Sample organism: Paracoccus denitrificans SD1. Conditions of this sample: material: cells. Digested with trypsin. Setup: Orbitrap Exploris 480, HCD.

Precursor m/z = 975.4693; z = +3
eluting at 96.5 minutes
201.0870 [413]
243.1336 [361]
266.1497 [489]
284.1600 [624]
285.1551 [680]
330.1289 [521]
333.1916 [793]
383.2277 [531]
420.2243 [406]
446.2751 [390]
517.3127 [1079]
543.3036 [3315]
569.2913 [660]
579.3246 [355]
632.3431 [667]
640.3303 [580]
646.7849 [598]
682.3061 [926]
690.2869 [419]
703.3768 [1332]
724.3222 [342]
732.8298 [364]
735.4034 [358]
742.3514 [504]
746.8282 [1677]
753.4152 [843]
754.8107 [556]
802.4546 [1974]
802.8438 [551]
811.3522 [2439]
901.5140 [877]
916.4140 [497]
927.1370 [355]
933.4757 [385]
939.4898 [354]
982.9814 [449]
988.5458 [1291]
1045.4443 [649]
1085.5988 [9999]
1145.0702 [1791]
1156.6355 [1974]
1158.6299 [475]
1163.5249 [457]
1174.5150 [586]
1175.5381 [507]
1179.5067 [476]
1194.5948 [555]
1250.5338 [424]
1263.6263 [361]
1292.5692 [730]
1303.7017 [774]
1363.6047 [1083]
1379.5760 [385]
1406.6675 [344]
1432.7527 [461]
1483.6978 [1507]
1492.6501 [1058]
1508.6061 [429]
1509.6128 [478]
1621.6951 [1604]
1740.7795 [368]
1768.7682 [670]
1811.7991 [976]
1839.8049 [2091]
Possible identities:
* IGNYESLRDDEAEEFAPSVVADALWK (0.99)
Molecular formula: C130H194N32O45; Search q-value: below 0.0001; Source protein: LPS-assembly protein LptD (lptD, A1B0G7); Taxon: Paracoccus denitrificans; Residues whose order the peaks leave open: I1-N3, Y4-R8, W25-K26
Labelled peaks:
internal-EA 201.0870
internal-PSV-H2O 266.1497
internal-PSV 284.1600
b3 285.1551
internal-EAE 330.1289
y2 333.1916
internal-PSVV 383.2277
y3 446.2751
y4 517.3127
y10^2 543.3036
internal-PSVVAD 569.2913
y5 632.3431
b11^2 646.7849
b12^2 682.3061
y6 703.3768
b13^2 746.8282
y7 802.4546
b14-NH3^2 802.8438
b14^2 811.3522
y8 901.5140
b8 933.4757
y9 988.5458
y10 1085.5988
y11 1156.6355
b10 1163.5249
b11 1292.5692
y12 1303.7017
b12 1363.6047
y13 1432.7527
b13 1492.6501
b14 1621.6951
a15 1740.7795
b15 1768.7682
a16 1811.7991
b16 1839.8049